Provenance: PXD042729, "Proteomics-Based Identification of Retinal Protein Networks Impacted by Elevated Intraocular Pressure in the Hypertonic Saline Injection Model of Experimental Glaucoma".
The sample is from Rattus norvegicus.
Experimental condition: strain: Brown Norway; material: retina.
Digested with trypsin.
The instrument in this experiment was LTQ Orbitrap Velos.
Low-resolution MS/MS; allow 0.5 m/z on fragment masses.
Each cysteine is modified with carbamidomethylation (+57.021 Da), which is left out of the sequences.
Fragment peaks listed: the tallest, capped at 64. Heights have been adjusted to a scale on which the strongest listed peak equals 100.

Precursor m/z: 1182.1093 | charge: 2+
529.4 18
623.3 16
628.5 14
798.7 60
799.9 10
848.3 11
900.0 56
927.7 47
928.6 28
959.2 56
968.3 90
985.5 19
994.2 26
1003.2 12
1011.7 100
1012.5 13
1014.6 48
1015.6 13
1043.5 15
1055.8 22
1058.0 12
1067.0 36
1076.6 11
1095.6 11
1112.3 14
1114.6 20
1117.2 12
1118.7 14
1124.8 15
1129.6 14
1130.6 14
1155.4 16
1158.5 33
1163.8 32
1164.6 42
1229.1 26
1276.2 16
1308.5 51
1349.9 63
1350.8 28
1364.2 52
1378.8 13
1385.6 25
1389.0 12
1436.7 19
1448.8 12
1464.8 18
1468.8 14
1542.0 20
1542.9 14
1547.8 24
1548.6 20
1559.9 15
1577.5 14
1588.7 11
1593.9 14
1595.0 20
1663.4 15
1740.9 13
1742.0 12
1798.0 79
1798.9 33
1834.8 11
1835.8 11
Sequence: LVESHGFEDYMKELGVGLALR
How sure: 99%
Molecular formula: C106H167N27O32S; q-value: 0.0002; Species: Rattus norvegicus; Neutral mass: 2362.204 Da
Marked peaks:
1011.7,y(18)(2+)
968.3,y(17)(2+)
1798.0,y(16)
1349.9,y(12)
798.7,y(8)
1308.5,b(11)
1014.6,b(9)
927.7,y(9)
1798.9,y(16) iso1
1350.8,y(12) iso1
928.6,y(9) iso1
1547.8,b(13)-H2O
1055.8,y(10)
1548.6,b(13)-H2O iso1
1436.7,b(12)
1464.8,y(13)
529.4,y(5)
623.3,b(6)
628.5,y(6)
1593.9,y(14)
1015.6,b(9) iso1
1740.9,y(15)
1742.0,y(15) iso1
799.9,y(8) iso1